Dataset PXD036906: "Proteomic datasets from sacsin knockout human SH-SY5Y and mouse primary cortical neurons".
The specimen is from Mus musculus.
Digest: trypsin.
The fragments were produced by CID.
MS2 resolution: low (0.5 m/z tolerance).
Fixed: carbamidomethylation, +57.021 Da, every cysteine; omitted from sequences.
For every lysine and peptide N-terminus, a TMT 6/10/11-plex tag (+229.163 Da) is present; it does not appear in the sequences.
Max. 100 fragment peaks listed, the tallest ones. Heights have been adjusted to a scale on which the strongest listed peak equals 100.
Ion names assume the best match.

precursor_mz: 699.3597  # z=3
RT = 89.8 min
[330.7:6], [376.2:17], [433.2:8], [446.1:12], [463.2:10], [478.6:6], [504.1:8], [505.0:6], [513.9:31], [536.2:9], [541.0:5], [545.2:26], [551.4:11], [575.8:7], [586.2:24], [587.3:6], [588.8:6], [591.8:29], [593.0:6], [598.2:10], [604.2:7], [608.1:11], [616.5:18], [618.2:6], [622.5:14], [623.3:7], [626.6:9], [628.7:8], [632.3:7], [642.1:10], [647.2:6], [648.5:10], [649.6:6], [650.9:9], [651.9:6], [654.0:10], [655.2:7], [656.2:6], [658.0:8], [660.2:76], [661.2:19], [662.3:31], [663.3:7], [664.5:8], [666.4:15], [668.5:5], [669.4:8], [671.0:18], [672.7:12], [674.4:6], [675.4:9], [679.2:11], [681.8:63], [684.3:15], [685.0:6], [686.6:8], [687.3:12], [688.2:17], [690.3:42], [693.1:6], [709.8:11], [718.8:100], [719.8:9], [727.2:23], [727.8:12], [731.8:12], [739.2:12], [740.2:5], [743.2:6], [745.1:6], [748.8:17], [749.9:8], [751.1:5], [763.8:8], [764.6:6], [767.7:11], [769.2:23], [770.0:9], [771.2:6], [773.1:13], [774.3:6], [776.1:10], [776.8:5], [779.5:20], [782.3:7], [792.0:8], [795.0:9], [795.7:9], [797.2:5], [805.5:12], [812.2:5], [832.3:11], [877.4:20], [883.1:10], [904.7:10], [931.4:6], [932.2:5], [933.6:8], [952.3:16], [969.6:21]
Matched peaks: {"y6": 660.2, "y7": 773.1, "y12++": 679.2, "y13++": 727.8, "b4": 739.2, "b8++": 598.2, "b9++": 662.3, "b10++": 718.8, "b2 or y5-H2O": 545.2, "b3 or y6-H2O": 642.1, "y6 isotope": 661.2, "b4 isotope": 740.2, "y7 isotope": 774.3}
Best hit: EWPPPEDDQLPFGALR [90%]
Mods: only the fixed ones
Chemical formula: C94[13C]4H143N22[15N]O28
Share of listed intensity explained: 25%
Bond coverage: 5 of 15
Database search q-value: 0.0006
Source protein: Exonuclease 3'-5' domain-containing protein 2 (Exd2, Q8VEG4)
Position in protein: 78-93
Neutral mass: 2095.057 Da
Stretches of unproven order: E1-P3, P5-D8, P11-R16